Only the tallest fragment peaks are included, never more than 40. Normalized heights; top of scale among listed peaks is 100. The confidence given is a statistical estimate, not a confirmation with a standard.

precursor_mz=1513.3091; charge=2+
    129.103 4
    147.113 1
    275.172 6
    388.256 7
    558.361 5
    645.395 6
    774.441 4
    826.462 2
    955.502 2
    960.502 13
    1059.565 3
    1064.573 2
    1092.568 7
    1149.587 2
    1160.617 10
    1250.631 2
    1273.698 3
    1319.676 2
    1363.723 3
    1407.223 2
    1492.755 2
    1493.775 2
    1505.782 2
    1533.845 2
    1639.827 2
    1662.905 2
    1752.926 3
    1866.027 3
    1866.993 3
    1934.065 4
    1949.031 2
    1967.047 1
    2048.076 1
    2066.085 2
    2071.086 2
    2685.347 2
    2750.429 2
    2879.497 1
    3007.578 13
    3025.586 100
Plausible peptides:
#1 VLKEENIEHGTIEFIITVGEESGLIGAK 0.99
Elemental formula: C135H221N33O45 | Calculated monoisotopic mass: 3024.6019 Da | Precursor mass error: +0.6 ppm | Intensity explained: 48% | From protein: Uncharacterized protein YqjE (yqjE, P54542) | Residues: 120-147 | Taxon: Bacillus subtilis | Residues whose order the peaks leave open: V1-L2, E4-I7, G19-E20, G23-L24, G26-A27
Marked peaks:
    129.103 4 <y1-H2O>
    147.113 1 <y1>
    275.172 6 <y3>
    388.256 7 <y4>
    558.361 5 <y6>
    645.395 6 <y7>
    774.441 4 <y8>
    826.462 2 <b7>
    955.502 2 <b8>
    960.502 13 <y10>
    1059.565 3 <y11>
    1064.573 2 <a9>
    1092.568 7 <b9>
    1149.587 2 <b10>
    1160.617 10 <y12>
    1250.631 2 <b11>
    1273.698 3 <y13>
    1319.676 2 <b24^2>
    1363.723 3 <b12>
    1407.223 2 <y26^2>
    1492.755 2 <b13>
    1493.775 2 <n/a>
    1505.782 2 <n/a>
    1533.845 2 <y15>
    1639.827 2 <b14>
    1662.905 2 <y16>
    1752.926 3 <b15>
    1866.027 3 <b16>
    1866.993 3 <n/a>
    1934.065 4 <y19>
    1949.031 2 <b17-H2O>
    1967.047 1 <b17>
    2048.076 1 <b18-H2O>
    2066.085 2 <b18>
    2071.086 2 <y20>
    2685.347 2 <y25>
    2750.429 2 <n/a>
    2879.497 1 <b27>
    3007.578 13 <n/a>
    3025.586 100 <n/a>

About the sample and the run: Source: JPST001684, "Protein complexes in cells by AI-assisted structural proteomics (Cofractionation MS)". Sample from Bacillus subtilis subsp. subtilis str. 168. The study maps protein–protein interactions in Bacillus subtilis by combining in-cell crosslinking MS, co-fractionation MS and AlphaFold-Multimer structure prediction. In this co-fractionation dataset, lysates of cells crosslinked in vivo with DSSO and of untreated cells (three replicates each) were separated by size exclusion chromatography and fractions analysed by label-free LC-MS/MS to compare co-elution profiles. Conditions of this sample: strain: 168. Proteins were digested with trypsin. Source instrument: Q Exactive.